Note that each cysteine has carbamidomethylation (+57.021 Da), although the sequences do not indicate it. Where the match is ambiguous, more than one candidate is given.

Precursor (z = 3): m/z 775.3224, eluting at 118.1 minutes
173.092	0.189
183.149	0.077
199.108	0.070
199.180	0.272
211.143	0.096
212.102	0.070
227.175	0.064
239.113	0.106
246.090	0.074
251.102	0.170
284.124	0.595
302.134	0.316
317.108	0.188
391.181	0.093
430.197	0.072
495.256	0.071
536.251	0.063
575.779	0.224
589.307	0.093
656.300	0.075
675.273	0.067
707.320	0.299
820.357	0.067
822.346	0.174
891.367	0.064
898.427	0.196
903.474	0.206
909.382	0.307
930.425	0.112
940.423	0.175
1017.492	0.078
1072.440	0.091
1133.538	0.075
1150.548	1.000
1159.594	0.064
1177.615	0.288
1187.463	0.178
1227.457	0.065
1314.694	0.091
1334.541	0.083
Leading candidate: DSNINMESVFDYSDSTQDEK
Estimated probability: 99%
Other possibilities: -
Elemental formula: C95H142N24O42S
Calculated monoisotopic mass: 2322.9434 Da
Precursor mass error: +0.8 ppm
Explained intensity: 29%
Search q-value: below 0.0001
Protein match: Nucleolar protein 11 (Nol11, Q8BJW5)
Organism: Mus musculus
Observed mass: 2322.945 Da
What each peak is: 302.134 [y5-17^2], 909.382 [y8], 707.320 [y6], 317.108 [b3], 1187.463 [y10], 822.346 [y7], 391.181 [y3], 1072.440 [y9], 1334.541 [y11], 430.197 [b4], 675.273 [b6], 891.367 [b8]

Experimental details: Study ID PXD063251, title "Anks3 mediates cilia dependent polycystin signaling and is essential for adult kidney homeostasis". The sample analysed here came from Mus musculus. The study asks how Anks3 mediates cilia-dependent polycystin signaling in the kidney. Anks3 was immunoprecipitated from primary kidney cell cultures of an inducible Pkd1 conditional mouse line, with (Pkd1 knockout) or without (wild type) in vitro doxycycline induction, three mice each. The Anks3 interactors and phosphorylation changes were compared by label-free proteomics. The peptides result from digestion with trypsin. Spectra were acquired on Q Exactive Plus.